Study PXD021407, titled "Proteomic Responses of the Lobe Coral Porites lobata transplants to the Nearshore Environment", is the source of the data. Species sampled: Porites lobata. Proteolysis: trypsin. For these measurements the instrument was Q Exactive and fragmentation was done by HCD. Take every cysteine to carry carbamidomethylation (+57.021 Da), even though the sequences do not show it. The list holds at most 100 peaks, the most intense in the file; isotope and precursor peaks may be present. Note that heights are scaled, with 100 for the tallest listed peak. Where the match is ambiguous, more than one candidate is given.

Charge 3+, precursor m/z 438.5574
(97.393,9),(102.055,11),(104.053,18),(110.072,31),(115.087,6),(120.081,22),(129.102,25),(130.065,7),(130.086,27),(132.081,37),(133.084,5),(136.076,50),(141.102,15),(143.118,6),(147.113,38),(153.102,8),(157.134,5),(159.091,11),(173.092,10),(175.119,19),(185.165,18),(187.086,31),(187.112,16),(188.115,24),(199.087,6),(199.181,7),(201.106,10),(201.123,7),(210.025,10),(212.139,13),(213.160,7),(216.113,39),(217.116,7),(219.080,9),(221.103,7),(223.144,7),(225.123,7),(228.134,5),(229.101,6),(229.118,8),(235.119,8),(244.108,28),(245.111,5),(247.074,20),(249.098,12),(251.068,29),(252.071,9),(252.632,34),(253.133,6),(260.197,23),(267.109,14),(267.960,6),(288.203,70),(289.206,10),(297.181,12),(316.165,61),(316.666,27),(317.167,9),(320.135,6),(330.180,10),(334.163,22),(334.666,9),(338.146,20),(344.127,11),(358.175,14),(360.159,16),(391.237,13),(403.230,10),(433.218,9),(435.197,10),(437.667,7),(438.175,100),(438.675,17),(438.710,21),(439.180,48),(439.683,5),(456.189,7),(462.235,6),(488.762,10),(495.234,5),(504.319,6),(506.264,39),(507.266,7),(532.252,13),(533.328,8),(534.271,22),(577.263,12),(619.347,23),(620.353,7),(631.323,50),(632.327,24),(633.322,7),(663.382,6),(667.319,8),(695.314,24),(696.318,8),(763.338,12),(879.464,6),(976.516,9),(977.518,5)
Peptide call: AEHPPYIDMIK
Est. probability: 0.50
Next best: AEHPPYLDMIK - 0.50
The sequence fits with Ile and with Leu.
Peak labels, assuming the first:
* 136.076 = imm. Y
* 506.264 = y4
* 147.113 = y1
* 110.072 = imm. H
* 130.086 = y1-NH3
* 129.102 = y1-H2O
* 695.314 = b6
* 619.347 = y5
* 260.197 = y2
* 338.146 = b3
* 104.053 = imm. M
* 360.159 = internal IDM
* 358.175 = internal PPY
* 391.237 = y3
* 532.252 = b5
* 102.055 = imm. E
* 173.092 = a2
* 488.762 = y8++
* 435.197 = b4
* 976.516 = y8
* 696.318 = b6 13C
* 667.319 = a6
* 620.353 = y5 13C
* 507.266 = y4 13C
* 879.464 = y7
* 320.135 = b3-H2O
* 495.234 = internal HPPY
* 977.518 = y8 13C